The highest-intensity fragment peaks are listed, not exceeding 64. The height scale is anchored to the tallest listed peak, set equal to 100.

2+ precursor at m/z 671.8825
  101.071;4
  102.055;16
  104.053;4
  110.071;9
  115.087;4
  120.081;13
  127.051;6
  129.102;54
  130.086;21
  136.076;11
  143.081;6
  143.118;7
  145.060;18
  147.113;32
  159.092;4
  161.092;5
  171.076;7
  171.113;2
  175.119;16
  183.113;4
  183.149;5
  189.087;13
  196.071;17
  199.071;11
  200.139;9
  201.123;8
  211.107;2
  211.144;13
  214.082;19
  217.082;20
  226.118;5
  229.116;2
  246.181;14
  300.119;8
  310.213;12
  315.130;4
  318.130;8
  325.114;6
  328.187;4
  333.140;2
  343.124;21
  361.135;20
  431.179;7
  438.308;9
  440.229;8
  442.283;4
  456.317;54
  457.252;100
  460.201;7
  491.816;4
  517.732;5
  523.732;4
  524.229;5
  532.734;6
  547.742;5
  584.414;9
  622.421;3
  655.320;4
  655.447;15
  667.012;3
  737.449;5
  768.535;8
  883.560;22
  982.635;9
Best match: [Carbamyl]-TSEVDLAKPLVK (high, 99%)
Elemental formula: C59H103N15O20 | Cleavages seen: 9 of 11 | Species: Homo sapiens
Explained peaks: y4 at 456.317, y1-H2O at 129.102, y1 at 147.113, y8 at 883.560, y1-NH3 at 130.086, b3-H2O at 343.124, b3 at 361.135, b2-H2O at 214.082, b1 at 145.060, imm. E at 102.055, y6 at 655.447, y2 at 246.181, int(PLV) at 310.213, y4-H2O at 438.308, y5 at 584.414, y9 at 982.635, y7 at 768.535, int(SEVD) at 431.179, b4 at 460.201, y9²⁺ at 491.816, y8²⁺ at 442.283, int(VDL) at 328.187, a3 at 333.140

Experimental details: Species of origin: Homo sapiens. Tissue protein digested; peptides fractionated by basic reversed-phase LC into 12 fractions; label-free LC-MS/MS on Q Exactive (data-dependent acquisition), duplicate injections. Conditions of this sample: material: lung tissue; clinical group: lung squamous cell carcinoma tumor; method: label-free LC-MS/MS, Q Exactive, basic reversed-phase fractionation; fraction: bRPLC fraction 11. Protease for the digest: trypsin. Ions fragmented via HCD.